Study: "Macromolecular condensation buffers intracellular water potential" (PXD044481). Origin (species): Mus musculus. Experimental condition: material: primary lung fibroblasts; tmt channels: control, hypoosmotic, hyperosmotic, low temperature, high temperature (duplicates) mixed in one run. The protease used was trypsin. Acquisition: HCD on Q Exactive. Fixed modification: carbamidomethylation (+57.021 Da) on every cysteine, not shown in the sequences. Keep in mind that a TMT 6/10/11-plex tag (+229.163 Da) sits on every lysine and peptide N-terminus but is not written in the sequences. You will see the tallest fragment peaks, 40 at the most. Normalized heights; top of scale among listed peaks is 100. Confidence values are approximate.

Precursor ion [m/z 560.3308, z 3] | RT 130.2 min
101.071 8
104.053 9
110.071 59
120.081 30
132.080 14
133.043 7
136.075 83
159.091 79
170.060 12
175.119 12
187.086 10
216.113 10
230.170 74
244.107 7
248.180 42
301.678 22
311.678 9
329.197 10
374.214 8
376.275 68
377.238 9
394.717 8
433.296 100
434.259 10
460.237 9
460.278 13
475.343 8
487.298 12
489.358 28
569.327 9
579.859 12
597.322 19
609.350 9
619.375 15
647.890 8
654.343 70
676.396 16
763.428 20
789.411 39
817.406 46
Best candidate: RAAEMMASLLK 0.90
Modifications: only the fixed ones | Elemental formula: C67[13C]8H133N17[15N]2O19S2 | Monoisotopic mass: 1677.9676 Da | Error: +1.8 ppm | Share of listed intensity explained: 20% | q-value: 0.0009 | From protein: Kinesin-1 heavy chain (Kif5b, Q61768) | Protein's organism: Mus musculus | Precursor neutral mass: 1677.971 Da
Ion assignments:
376.275  y1
489.358  y2
329.197  b4(2+)
394.717  b5(2+)
460.237  b6(2+)
104.053  imm. M
230.170  cleaved tag